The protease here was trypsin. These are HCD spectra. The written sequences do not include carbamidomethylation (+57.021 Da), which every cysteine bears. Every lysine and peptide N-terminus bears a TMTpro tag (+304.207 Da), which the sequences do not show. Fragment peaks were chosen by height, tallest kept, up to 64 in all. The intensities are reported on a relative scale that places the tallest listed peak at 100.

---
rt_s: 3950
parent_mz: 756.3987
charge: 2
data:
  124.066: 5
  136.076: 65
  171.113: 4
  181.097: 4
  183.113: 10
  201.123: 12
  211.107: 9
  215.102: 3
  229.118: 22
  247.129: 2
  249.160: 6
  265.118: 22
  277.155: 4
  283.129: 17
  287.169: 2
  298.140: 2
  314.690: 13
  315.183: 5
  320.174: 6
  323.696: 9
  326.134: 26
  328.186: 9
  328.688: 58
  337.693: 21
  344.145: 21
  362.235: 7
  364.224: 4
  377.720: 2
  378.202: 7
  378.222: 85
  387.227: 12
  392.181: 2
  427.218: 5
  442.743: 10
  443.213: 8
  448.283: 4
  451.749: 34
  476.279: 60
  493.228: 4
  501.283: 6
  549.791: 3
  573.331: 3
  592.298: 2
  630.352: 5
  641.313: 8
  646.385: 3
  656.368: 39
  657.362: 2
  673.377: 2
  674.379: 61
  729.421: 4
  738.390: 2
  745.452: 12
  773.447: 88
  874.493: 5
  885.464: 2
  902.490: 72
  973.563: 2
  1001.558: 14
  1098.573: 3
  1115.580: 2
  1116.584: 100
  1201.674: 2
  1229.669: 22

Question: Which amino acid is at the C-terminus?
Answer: Threonine [T].

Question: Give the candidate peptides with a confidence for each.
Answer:
- GNPTVEVDLYT, 0.99

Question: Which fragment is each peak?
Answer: y(2) = 283.13 | b(1) = 362.24 | b(2) = 476.28 | b(3) = 573.33 | b(4) = 674.38 | b(5) = 773.45 | b(6) = 902.49 | b(7) = 1001.56 | b(8) = 1116.58 | b(9) = 1229.67 | y(2)-H2O = 265.12 | y(3)-H2O = 378.20 | y(4)-H2O = 493.23 | y(5)-H2O = 592.30 | b(4)-H2O = 656.37 | b(6)-NH3 = 885.46 | b(8)-H2O = 1098.57 | a(2) = 448.28 | a(4) = 646.39 | a(5) = 745.45 | a(6) = 874.49 | a(7) = 973.56 | a(9) = 1201.67 | internal-TV-H2O = 183.11 | internal-TV = 201.12 | internal-VE-H2O = 211.11 | internal-VD = 215.10 | internal-VE = 229.12 | internal-LY-CO = 249.16 | internal-LY = 277.16 | internal-EVD-H2O = 326.13 | internal-VEV = 328.19 | internal-EVD = 344.15 | internal-DLY = 392.18 | internal-PTVE = 427.22 | internal-VEVD = 443.21 | internal-PTVEVD = 641.31 | imm Y = 136.08